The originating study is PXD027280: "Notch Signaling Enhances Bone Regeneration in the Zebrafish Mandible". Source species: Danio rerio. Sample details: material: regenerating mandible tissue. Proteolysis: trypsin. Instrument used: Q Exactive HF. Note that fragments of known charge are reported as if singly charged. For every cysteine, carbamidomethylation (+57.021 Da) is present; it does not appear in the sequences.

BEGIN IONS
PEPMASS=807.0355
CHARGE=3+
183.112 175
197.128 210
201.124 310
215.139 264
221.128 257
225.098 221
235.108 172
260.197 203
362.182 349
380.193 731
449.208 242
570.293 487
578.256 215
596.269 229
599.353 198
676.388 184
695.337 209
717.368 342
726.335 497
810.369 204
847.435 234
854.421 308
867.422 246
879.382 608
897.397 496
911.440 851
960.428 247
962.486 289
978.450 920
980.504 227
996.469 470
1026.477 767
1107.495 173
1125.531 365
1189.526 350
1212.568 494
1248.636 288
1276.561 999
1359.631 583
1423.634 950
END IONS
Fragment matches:
215.139,a2
225.098,int(HS)
235.108,int(FS)
260.197,y2
362.182,b3-18
380.193,b3
449.208,b8(2+)
570.293,y4
578.256,b5-18
596.269,b5
695.337,b6
717.368,y5
810.369,b7
854.421,y6
879.382,b8-18
897.397,b8
911.440,y7
978.450,b9-18
996.469,b9
1026.477,y8
1125.531,b10-18
1189.526,y9
1212.568,b11-18
1276.561,y10
1359.631,y11-64
1423.634,y11
Shortlist:
1) ELHSEVDSVFSYDGHFYM[Oxidation]IK (99%)
PTMs: oxidation on M18
Formula: C110H155N25O35S
Monoisotopic mass: 2418.0838 Da
Intensity explained: 77%
Cleavages seen: 14 of 19
From protein: Hemopexin (hpx, Q6PHG2)
Location: 303-322
Protein's organism: Danio rerio
Observed mass: 2418.085 Da